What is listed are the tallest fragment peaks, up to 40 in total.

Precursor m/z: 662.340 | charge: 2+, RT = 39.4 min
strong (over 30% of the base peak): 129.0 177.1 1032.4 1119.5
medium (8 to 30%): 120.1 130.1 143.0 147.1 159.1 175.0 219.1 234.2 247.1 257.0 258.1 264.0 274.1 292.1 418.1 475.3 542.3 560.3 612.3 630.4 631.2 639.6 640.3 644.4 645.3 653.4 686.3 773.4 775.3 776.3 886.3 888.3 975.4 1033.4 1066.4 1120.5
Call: (cam)-FSGSIYHQISK
Estimated confidence: 80%
Neutral mass: 1322.665 Da
Peak identities: 147.1 = y1+, 234.2 = y2+, 475.3 = y4+, 612.3 = y5+, 775.3 = y6+, 888.3 = y7+, 975.4 = y8+, 1032.4 = y9+, 1119.5 = y10+, 560.3 = y10++, 292.1 = b2+, 129.0 = y1-H2O+, 274.1 = b2-H2O+, 418.1 = b4-H2O+, 177.1 = a1+, 264.0 = a2+, 653.4 = prec-H2O++, 120.1 = imm(F), 776.3 = y6+ iso1, 1033.4 = y9+ iso1, 1120.5 = y10+ iso1

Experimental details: The biological material was derived from Exaiptasia diaphana. Experimental condition: material: host tissue fraction (symbionts removed). Digested with trypsin. Instrument: Orbitrap Fusion Lumos, HCD. MS2 resolution: low (0.5 m/z tolerance).